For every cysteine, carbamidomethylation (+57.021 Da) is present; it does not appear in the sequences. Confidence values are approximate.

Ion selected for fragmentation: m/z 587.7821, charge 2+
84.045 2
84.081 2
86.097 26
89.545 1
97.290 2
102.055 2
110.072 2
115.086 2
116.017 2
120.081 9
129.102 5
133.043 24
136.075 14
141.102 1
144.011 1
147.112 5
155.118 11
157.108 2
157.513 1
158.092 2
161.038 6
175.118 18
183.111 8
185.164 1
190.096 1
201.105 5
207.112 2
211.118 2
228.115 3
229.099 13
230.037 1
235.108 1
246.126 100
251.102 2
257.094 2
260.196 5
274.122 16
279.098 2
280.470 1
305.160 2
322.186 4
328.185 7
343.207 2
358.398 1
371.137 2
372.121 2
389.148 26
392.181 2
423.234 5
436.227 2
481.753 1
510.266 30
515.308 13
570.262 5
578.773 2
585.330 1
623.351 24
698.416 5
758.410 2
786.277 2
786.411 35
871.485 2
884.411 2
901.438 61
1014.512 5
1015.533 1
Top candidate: CLDYLSTFR (secure, 99%)
Mods: only the fixed ones
Explained intensity: 74%
Cleavages seen: 7 of 8
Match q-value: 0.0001
Protein: Uncharacterized protein (TGGT1_231410, S7V2T0)
Protein positions: 331-339
Species: Toxoplasma gondii
Residues whose order the peaks leave open: C1-L2
Annotation: y1 (175.118); y2 (322.186); y3 (423.234); y4 (510.266); y5 (623.351); y6 (786.411); y7 (901.438); b2 (274.122); b3 (389.148); y1-H2O (157.108); y1-NH3 (158.092); y2-NH3 (305.160); y7-NH3 (884.411); b3-H2O (371.137); a1 (133.043); a2 (246.126); precursor-H2O 2+ (578.773); int(DY-CO) (251.102); int(DY) (279.098); int(LDY) (392.181); imm(L/I) (86.097); imm(F) (120.081); imm(Y) (136.075)

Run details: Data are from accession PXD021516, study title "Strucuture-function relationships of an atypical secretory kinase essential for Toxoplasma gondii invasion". This one is from Toxoplasma gondii GT1. Toxoplasma gondii tachyzoites with the rhoptry kinase RON13 knocked down were compared with parental parasites. RON4 was immunoprecipitated and analysed by mass spectrometry to study the RON complex. The study aims to show how RON13 affects phosphorylation and invasion. RON4 immunoprecipitate run into SDS-PAGE gel, in-gel trypsin digestion, nanoLC (Easy nLC 1000, C18) on Q Exactive Plus Orbitrap. Digested with trypsin. Data acquired on Q Exactive Plus.